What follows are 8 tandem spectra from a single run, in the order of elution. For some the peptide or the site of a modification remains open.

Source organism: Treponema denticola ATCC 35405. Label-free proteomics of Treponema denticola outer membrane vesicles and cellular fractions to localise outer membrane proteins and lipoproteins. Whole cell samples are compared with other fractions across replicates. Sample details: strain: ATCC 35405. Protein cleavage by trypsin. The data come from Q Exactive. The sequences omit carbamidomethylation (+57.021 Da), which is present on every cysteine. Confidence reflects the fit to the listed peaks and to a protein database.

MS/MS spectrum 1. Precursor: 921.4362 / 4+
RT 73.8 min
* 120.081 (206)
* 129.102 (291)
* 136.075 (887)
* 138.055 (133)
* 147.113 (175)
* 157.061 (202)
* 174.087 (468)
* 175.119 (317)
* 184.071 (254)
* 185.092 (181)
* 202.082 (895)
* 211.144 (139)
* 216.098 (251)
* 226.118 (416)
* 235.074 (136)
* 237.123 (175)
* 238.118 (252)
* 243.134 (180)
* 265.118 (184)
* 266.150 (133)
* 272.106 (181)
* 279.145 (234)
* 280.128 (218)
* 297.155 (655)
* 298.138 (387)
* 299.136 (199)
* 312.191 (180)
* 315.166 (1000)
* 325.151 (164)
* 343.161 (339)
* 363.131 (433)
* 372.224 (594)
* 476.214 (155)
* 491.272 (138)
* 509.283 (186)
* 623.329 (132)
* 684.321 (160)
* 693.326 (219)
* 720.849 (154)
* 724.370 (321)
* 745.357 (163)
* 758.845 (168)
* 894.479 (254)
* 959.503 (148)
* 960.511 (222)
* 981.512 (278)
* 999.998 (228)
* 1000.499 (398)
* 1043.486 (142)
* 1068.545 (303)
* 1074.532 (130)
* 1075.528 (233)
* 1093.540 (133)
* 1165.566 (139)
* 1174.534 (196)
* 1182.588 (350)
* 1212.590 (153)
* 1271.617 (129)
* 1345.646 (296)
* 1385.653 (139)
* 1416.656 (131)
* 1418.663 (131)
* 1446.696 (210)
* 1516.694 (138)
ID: NSLPSGTPPAHYYSLGGMIEYTYNSSGITNHPQK as its M+1 isotope
Probability correct: 90%
Molecular formula: C163H241N43O53S
Matched intensity: 64%
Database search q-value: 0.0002
Fragment ions:
- 129.102: y_1-H2O
- 136.075: Y immonium
- 147.113: y_1
- 174.087: a_2
- 184.071: b_2-H2O
- 185.092: internal PS
- 202.082: b_2
- 211.144: internal LP
- 216.098: internal TN
- 226.118: internal PQ
- 237.123: internal YT-CO
- 243.134: internal IE
- 265.118: internal YT
- 266.150: internal PPA
- 297.155: b_3-H2O
- 298.138: b_3-NH3
- 315.166: b_3
- 343.161: internal PSGT
- 372.224: y_3
- 491.272: y_4-H2O
- 509.283: y_4
- 623.329: y_5
- 684.321: b_13-H2O^2+
- 693.326: b_13^2+
- 724.370: y_6
- 894.479: y_8
- 981.512: y_9
- 1068.545: y_10
- 1165.566: y_11-NH3
- 1182.588: y_11
- 1345.646: y_12
- 1385.653: b_13
- 1446.696: y_13

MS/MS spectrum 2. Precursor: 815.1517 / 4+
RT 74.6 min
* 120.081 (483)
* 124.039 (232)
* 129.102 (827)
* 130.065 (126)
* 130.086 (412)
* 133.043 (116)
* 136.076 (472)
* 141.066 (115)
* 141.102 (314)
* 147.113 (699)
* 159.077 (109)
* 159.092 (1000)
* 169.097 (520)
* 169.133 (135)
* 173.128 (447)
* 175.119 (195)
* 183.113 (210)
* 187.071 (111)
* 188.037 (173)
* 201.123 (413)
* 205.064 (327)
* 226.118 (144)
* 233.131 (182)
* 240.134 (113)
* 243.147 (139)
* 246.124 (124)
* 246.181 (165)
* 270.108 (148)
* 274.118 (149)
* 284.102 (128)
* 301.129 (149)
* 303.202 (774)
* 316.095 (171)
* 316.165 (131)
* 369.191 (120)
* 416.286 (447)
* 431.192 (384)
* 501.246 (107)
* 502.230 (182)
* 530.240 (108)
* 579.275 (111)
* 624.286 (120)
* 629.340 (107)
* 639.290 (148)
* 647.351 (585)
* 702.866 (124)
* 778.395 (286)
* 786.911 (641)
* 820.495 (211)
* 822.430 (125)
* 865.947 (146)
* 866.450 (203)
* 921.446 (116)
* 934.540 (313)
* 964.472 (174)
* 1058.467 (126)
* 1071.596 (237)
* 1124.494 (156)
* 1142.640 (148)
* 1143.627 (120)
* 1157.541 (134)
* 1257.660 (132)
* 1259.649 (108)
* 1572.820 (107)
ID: LSWNKYEGTEGM[Oxidation]ISAPAFDAHNGTFVIGVK as its M+2 isotope
Probability correct: 99%
Molecular formula: C147H219N37O45S
Matched intensity: 79%
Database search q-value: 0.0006
Fragment ions:
- 120.081: F immonium
- 129.102: y_1-H2O
- 130.086: y_1-NH3
- 136.076: Y immonium
- 141.066: internal GT-H2O
- 141.102: internal AP-CO
- 147.113: y_1
- 159.077: internal GT
- 159.092: W immonium
- 169.097: internal AP
- 173.128: a_2
- 183.113: b_2-H2O
- 187.071: internal EG
- 201.123: b_2
- 205.064: internal GM[Oxidation]
- 240.134: internal APA
- 243.147: internal NK
- 246.124: internal SW-CO
- 246.181: y_2
- 274.118: internal SW
- 301.129: internal WN
- 303.202: y_3
- 316.165: internal PAF
- 369.191: b_3-H2O
- 416.286: y_4
- 431.192: internal PAFD
- 501.246: b_4
- 502.230: internal PAFDA
- 624.286: b_11-H2O^2+
- 629.340: b_5
- 639.290: internal PAFDAH
- 702.866: y_13^2+
- 778.395: y_15-NH3^2+
- 786.911: y_15^2+
- 820.495: y_8
- 822.430: y_16^2+
- 865.947: y_17^2+
- 866.450: y_17^2+ isotope
- 921.446: b_7
- 934.540: y_9
- 1071.596: y_10
- 1142.640: y_11
- 1257.660: y_12
- 1572.820: y_15

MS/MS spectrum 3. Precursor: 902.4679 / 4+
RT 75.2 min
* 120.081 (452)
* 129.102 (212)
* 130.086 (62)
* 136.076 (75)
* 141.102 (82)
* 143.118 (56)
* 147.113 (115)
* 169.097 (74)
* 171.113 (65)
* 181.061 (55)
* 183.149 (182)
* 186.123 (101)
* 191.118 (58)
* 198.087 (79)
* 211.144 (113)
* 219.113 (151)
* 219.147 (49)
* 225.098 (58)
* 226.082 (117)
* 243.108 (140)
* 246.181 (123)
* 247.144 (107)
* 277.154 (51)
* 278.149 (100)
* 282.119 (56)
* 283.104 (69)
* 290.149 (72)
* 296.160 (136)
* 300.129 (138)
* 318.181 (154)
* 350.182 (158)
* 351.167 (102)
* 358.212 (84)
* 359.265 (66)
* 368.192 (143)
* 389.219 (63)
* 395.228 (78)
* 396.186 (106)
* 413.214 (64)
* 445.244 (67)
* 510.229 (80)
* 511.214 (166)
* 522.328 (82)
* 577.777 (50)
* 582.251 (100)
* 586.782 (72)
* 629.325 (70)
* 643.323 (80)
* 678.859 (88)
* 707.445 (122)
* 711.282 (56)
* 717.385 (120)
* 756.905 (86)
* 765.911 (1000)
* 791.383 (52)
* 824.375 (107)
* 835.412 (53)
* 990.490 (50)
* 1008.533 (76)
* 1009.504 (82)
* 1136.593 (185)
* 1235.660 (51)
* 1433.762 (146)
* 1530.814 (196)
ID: QNGIDAEGKPIFSSTAAVFAAPPTVGAGEDGKYLVK as its M+1 isotope
Probability correct: 90%
Molecular formula: C162H253N41O52
Matched intensity: 83%
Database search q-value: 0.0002
Fragment ions:
- 120.081: F immonium
- 129.102: y_1-H2O
- 130.086: y_1-NH3
- 136.076: Y immonium
- 141.102: internal AP-CO
- 143.118: internal GI-CO
- 147.113: y_1
- 169.097: internal AP
- 171.113: internal GI
- 183.149: internal PI-CO
- 186.123: internal GK
- 191.118: internal FA-CO
- 211.144: internal PI
- 219.113: internal FA
- 219.147: internal VF-CO
- 225.098: b_2-H2O
- 226.082: b_2-NH3
- 243.108: b_2
- 246.181: y_2
- 247.144: internal VF
- 277.154: internal YL
- 278.149: internal PPT-H2O
- 282.119: b_3-H2O
- 283.104: b_3-NH3
- 290.149: internal FAA
- 296.160: internal PPT
- 300.129: b_3
- 318.181: internal AVF
- 358.212: internal PIF
- 359.265: y_3
- 389.219: internal AAVF
- 395.228: internal PPTV
- 396.186: b_4-NH3
- 413.214: b_4
- 445.244: internal PIFS
- 510.229: b_5-H2O
- 511.214: b_5-NH3
- 522.328: y_4
- 582.251: b_6-NH3
- 707.445: y_6
- 717.385: y_14^2+
- 756.905: y_15-H2O^2+
- 765.911: y_15^2+
- 835.412: b_17-H2O^2+
- 1008.533: y_9
- 1136.593: y_11
- 1235.660: y_12
- 1433.762: y_14
- 1530.814: y_15

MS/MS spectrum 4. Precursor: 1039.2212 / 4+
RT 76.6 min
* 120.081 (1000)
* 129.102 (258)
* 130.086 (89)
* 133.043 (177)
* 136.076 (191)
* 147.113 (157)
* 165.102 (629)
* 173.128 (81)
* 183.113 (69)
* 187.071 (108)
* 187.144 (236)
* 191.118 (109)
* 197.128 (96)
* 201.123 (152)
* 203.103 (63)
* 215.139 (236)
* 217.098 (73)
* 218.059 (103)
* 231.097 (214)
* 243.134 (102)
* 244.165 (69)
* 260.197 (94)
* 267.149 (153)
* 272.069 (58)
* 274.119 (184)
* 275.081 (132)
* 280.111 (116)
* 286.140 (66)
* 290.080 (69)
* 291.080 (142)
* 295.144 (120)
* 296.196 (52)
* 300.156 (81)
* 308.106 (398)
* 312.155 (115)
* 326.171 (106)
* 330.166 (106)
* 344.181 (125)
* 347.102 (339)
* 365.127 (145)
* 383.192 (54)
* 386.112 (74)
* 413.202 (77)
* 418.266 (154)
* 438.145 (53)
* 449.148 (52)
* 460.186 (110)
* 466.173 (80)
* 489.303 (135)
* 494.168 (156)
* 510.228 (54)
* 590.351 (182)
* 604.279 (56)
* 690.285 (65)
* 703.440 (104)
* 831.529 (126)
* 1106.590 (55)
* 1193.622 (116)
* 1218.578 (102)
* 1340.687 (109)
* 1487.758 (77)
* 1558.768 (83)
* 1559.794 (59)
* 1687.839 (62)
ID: FCGELTEVTLECNYGGEDDFKEAFFSCDKLTAGTIK as its M+2 isotope
Probability correct: 85%
Molecular formula: C181H271N43O63S3
Matched intensity: 78%
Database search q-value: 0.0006
Fragment ions:
- 120.081: F immonium
- 129.102: y_1-H2O
- 130.086: y_1-NH3
- 133.043: C(cam) immonium
- 136.076: Y immonium
- 147.113: y_1
- 187.071: internal GE
- 187.144: internal LT-CO
- 197.128: internal LT-H2O
- 201.123: y_4-NH3^2+
- 203.103: internal TE-CO
- 215.139: internal LT
- 218.059: internal CG
- 231.097: internal TE
- 243.134: internal EL
- 260.197: y_2
- 267.149: internal FF-CO
- 272.069: internal EC-H2O
- 275.081: internal CN
- 280.111: a_2
- 290.080: internal EC
- 295.144: internal FF
- 300.156: internal GEL
- 308.106: b_2
- 312.155: internal TEV-H2O
- 326.171: internal ELT-H2O
- 330.166: internal TEV
- 344.181: internal ELT
- 347.102: internal CGE
- 365.127: b_3
- 418.266: y_4
- 438.145: internal CNY
- 460.186: internal CGEL
- 466.173: a_4
- 489.303: y_5
- 494.168: b_4
- 590.351: y_6
- 690.285: b_6-H2O
- 703.440: y_7
- 831.529: y_8
- 1106.590: y_10
- 1193.622: y_11
- 1218.578: y_22^2+
- 1340.687: y_12
- 1487.758: y_13
- 1687.839: y_15

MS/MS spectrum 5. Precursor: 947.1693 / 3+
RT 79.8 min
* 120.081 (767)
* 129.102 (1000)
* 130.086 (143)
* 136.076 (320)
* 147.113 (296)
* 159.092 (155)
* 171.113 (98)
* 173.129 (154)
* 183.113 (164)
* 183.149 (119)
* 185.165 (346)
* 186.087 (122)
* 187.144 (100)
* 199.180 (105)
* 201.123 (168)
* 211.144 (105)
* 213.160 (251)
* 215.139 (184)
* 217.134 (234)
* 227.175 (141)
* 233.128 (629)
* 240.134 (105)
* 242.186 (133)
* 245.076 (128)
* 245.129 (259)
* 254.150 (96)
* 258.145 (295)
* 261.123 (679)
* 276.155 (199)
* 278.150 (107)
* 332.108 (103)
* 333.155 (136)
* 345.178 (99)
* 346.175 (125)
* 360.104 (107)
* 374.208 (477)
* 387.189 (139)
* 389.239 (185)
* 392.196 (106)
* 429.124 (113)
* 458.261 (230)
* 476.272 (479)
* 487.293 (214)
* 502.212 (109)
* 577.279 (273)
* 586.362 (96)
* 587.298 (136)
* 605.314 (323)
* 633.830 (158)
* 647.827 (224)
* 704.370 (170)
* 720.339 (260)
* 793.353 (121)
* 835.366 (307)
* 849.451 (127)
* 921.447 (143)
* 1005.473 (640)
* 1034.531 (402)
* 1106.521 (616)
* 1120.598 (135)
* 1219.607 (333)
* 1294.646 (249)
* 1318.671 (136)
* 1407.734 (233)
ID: IKTDPFFGQPYIIVITGLDDESLEK as its M+1 isotope
Probability correct: 99%
Molecular formula: C132H204N28O41
Matched intensity: 90%
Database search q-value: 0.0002
Fragment ions:
- 120.081: F immonium
- 129.102: y_1-H2O
- 130.086: y_1-NH3
- 136.076: Y immonium
- 147.113: y_1
- 171.113: internal GL
- 173.129: internal SL-CO
- 183.113: internal SL-H2O
- 185.165: internal IV-CO
- 186.087: internal GQ
- 187.144: internal IT-CO
- 199.180: internal II-CO
- 201.123: internal SL
- 213.160: internal IV
- 215.139: internal IT
- 217.134: internal PF-CO
- 227.175: internal II
- 233.128: internal PY-CO
- 242.186: b_2
- 245.076: internal DE
- 245.129: internal PF
- 258.145: y_2-H2O
- 261.123: internal PY
- 276.155: y_2
- 332.108: internal DES
- 333.155: internal FGQ
- 345.178: internal KTD
- 360.104: internal DDE
- 374.208: internal PYI
- 387.189: internal TGLD
- 389.239: y_3
- 392.196: internal PFF
- 458.261: b_4
- 476.272: y_4
- 487.293: internal PYII
- 577.279: internal PFFGQ
- 586.362: internal PYIIV
- 587.298: y_5-H2O
- 605.314: y_5
- 647.827: b_11^2+
- 704.370: b_12^2+
- 720.339: y_6
- 835.366: y_7
- 849.451: b_7
- 1005.473: y_9
- 1034.531: b_9
- 1106.521: y_10
- 1219.607: y_11
- 1294.646: b_11
- 1318.671: y_12
- 1407.734: b_12

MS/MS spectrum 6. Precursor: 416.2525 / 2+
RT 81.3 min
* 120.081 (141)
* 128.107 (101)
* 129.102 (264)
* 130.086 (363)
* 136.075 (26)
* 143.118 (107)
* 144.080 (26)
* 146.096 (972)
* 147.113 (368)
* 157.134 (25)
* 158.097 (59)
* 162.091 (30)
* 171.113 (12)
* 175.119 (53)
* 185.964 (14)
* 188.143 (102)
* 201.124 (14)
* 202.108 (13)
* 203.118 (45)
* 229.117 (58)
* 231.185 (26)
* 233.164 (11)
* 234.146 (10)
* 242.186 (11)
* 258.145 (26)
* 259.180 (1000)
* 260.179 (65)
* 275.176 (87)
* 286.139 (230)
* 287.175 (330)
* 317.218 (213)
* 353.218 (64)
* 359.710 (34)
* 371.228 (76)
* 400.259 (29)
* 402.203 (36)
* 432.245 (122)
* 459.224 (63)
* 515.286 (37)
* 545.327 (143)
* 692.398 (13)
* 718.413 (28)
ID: [Delta:H(2)C(2)]-LFLDGIK
Probability correct: 80%
Fragment ions:
- 120.081: F immonium
- 129.102: y_1-H2O
- 130.086: y_1-NH3
- 143.118: internal GI-CO
- 147.113: y_1
- 171.113: internal GI
- 201.124: internal LD-CO
- 229.117: internal LD
- 242.186: y_2-H2O
- 259.180: a_2
- 286.139: internal LDG
- 287.175: b_2
- 317.218: y_3
- 400.259: b_3
- 432.245: y_4
- 515.286: b_4
- 545.327: y_5
- 692.398: y_6

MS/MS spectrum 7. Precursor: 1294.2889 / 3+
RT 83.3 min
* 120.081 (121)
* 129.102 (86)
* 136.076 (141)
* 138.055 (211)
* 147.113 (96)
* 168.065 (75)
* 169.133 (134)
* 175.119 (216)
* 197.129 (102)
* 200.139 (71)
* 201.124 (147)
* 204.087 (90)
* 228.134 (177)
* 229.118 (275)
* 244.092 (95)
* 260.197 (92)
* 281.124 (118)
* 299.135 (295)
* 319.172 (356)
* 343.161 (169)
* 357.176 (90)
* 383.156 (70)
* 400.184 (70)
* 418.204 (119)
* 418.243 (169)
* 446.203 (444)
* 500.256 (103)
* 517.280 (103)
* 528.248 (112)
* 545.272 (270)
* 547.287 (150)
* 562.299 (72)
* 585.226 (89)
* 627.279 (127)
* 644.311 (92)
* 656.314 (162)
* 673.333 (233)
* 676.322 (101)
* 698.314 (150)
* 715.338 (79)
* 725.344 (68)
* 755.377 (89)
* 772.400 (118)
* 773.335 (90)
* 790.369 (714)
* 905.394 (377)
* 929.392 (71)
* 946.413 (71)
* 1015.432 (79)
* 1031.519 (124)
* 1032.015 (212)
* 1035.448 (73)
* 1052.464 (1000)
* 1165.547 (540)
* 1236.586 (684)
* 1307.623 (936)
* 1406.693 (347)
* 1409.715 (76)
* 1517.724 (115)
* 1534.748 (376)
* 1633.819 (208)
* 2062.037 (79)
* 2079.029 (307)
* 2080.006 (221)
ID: IDNLGMACASIDALGDALPSNFVQVAAIFDNEEVGSR as its M+1 isotope
Probability correct: 90%
Alternatives: IDNLGMACASIDALGDALPSN[Deamidated]FVQVAAIFDNEEVGSR - 10%
Molecular formula: C166H263N45O58S2
Matched intensity: 78%
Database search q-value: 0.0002
Fragment ions, assuming the first:
- 120.081: F immonium
- 175.119: y_1
- 200.139: internal NL-CO
- 201.124: a_2
- 228.134: internal NL
- 229.118: b_2
- 244.092: internal NE
- 281.124: internal PSN-H2O
- 299.135: internal PSN
- 319.172: y_3
- 343.161: b_3
- 357.176: internal DALG
- 400.184: internal DNLG
- 418.243: y_4
- 446.203: internal PSNF
- 545.272: internal PSNFV
- 547.287: y_5
- 627.279: b_6-NH3
- 644.311: b_6
- 673.333: internal PSNFVQ
- 676.322: y_6
- 698.314: b_7-NH3
- 715.338: b_7
- 773.335: y_7-NH3
- 790.369: y_7
- 905.394: y_8
- 929.392: b_9-NH3
- 946.413: b_9
- 1015.432: b_10-H2O
- 1035.448: y_9-NH3
- 1052.464: y_9
- 1165.547: y_10
- 1236.586: y_11
- 1307.623: y_12
- 1406.693: y_13
- 1517.724: y_14-NH3
- 1534.748: y_14
- 1633.819: y_15
- 2079.029: y_19

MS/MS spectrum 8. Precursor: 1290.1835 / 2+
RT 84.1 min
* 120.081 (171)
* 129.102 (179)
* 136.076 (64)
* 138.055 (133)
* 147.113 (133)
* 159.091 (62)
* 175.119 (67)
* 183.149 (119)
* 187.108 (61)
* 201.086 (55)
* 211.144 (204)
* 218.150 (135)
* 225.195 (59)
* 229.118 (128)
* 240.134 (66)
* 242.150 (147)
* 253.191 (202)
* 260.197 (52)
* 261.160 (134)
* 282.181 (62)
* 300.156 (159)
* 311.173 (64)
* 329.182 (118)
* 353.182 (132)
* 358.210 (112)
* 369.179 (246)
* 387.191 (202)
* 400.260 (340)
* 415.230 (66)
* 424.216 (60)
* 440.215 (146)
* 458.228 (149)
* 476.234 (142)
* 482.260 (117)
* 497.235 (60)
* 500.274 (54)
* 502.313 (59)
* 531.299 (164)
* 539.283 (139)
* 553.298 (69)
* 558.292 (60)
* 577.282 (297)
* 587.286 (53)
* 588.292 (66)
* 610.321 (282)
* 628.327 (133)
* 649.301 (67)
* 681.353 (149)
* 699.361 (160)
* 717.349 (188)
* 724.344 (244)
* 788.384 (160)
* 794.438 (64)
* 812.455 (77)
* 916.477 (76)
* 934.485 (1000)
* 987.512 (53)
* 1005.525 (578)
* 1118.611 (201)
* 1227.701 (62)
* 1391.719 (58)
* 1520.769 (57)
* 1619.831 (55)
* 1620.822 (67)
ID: ASVEALGALFVECIIAPLFTEEAK as its M+1 isotope
Probability correct: 99%
Molecular formula: C118H188N26O36S
Matched intensity: 74%
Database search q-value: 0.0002
Fragment ions:
- 120.081: F immonium
- 129.102: y_1-H2O
- 147.113: y_1
- 183.149: internal PL-CO
- 187.108: internal SV
- 201.086: internal EA
- 211.144: internal PL
- 218.150: y_2
- 229.118: internal VE
- 240.134: b_3-H2O
- 242.150: internal ALG
- 261.160: internal LF
- 282.181: internal IAP
- 300.156: internal VEA
- 329.182: y_3-H2O
- 358.210: internal PLF
- 369.179: b_4-H2O
- 387.191: b_4
- 440.215: b_5-H2O
- 458.228: b_5
- 476.234: y_4
- 553.298: b_6-H2O
- 577.282: y_5
- 610.321: b_7-H2O
- 628.327: b_7
- 681.353: b_8-H2O
- 699.361: b_8
- 717.349: internal PLFTEE
- 724.344: y_6
- 794.438: b_9-H2O
- 812.455: b_9
- 916.477: y_8-H2O
- 934.485: y_8
- 987.512: y_9-H2O
- 1005.525: y_9
- 1118.611: y_10
- 1391.719: y_12
- 1520.769: y_13
- 1619.831: y_14
- 1620.822: y_14 isotope